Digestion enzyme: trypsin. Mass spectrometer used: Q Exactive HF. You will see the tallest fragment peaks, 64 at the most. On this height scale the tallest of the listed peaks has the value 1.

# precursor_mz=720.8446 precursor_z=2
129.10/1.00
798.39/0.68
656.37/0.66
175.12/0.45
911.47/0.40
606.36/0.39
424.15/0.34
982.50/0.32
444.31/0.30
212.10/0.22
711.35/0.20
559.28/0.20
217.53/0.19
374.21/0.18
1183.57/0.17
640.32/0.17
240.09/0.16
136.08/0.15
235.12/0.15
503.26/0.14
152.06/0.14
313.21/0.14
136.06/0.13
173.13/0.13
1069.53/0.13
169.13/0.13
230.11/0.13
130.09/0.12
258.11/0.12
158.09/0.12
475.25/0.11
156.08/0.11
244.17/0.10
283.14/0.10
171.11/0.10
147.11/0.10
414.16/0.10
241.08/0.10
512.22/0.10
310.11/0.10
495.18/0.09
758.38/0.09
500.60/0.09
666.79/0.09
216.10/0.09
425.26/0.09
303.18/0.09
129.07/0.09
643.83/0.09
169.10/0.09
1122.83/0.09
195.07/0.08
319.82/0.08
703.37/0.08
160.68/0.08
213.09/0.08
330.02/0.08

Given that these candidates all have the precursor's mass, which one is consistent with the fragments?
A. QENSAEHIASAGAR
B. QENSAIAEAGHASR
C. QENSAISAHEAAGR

The answer is C, QENSAISAHEAAGR. Matches among the b and y ions: 8 for A, 7 for B and 12 for C.

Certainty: very strong, 99%
Labelled peaks: 158.09 y1-NH3 | 175.12 y1 | 230.11 a2 | 240.09 b2-H2O | 241.08 b2-NH3 | 258.11 b2 | 303.18 y3 | 374.21 y4 | 503.26 y5 | 512.22 b5-H2O | 640.32 y6 | 711.35 y7 | 798.39 y8 | 911.47 y9 | 982.50 y10 | 1069.53 y11 | 1183.57 y12